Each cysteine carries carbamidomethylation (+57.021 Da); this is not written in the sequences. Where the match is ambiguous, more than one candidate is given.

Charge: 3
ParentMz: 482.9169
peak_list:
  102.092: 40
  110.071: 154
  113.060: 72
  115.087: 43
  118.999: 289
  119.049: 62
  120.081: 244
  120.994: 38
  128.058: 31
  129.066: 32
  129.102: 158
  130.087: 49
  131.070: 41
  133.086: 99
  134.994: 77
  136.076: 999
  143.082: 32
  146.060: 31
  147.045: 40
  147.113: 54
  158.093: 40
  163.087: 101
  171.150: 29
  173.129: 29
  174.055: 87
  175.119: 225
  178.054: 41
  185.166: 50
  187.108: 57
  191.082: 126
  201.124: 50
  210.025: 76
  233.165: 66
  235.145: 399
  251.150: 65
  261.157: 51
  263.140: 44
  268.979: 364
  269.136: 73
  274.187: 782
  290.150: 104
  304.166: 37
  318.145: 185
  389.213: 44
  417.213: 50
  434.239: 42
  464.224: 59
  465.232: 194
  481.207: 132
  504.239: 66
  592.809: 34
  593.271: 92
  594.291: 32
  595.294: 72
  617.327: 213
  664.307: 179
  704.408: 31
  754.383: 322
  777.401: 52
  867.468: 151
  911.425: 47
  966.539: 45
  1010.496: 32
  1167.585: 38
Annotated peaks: imm. Y = 136.076; y(2) = 274.187; a(2) = 235.145; y(6) = 754.383; y(1) = 175.119; y(5) = 617.327; internal VW[Dioxidation] = 318.145; imm. H = 110.071; y(7) = 867.468; b(3) = 481.207; internal VW[Dioxidation]-CO = 290.150; y(4) = 504.239; internal LH = 251.150; internal VW[Dioxidation]V = 417.213; y(8) = 966.539; y(3) = 389.213; b(2) = 263.140; y(7)^2 = 434.239; y(1)-NH3 = 158.093; y(9)-NH3 = 1167.585; y(9)^2 = 592.809
Top hit: YVW[Dioxidation]VLHLDDVR
Certainty: high, 90%
Mods: dioxidation on W3
Formula: C67H99N17O19
Calculated monoisotopic mass: 1445.7303 Da
Mass error: -1.0 ppm
Matched intensity: 54%
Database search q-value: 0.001
Stretches of unproven order: Y1-V2

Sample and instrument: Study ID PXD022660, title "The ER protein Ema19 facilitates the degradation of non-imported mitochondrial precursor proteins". Organisms in this study: Chlamydomonas reinhardtii and Saccharomyces cerevisiae. The study asks how the ER membrane protein Ema19 affects the fate of mitochondrial precursor proteins that fail to be imported in yeast. The sample: material: cell lysate; medium: full medium with 2% glucose; extract: GFP-Trap co-immunoprecipitation, on-bead tryptic digest. Cleavage enzyme: trypsin. Instrument = Q Exactive HF. The software merged each recognised isotope cluster into one peak at charge 1.